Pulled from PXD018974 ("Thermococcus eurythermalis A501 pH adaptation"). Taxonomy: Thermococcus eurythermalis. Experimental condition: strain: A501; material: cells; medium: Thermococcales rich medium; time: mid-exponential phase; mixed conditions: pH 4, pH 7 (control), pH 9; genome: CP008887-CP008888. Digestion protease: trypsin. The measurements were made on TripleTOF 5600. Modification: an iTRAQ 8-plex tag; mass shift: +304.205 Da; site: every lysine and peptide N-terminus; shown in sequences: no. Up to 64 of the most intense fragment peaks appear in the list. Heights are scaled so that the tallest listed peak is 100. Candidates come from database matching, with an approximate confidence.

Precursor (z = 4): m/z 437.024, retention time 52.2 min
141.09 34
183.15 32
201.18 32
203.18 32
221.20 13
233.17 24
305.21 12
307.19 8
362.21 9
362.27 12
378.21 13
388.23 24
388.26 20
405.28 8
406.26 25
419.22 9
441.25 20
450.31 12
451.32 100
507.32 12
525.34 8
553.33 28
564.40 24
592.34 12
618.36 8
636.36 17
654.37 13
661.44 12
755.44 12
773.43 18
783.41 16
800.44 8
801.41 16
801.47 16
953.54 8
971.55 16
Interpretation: TFTFIGIPLK 99%
Share of listed intensity explained: 46% | From protein: Cyclase (TEU_00055, A0A097QQU3) | Observed mass: 1744.067 Da | Order not shown by the fragments: I5-G6
Peak identities:
- 305.21: tag ion
- 362.21: internal-TFI
- 406.26: b1
- 419.22: internal-TFIG
- 451.32: y1
- 525.34: a2
- 553.33: b2
- 564.40: y2
- 636.36: b3-H2O
- 654.37: b3
- 661.44: y3
- 783.41: b4-H2O
- 801.47: b4
- 953.54: b6-H2O
- 971.55: b6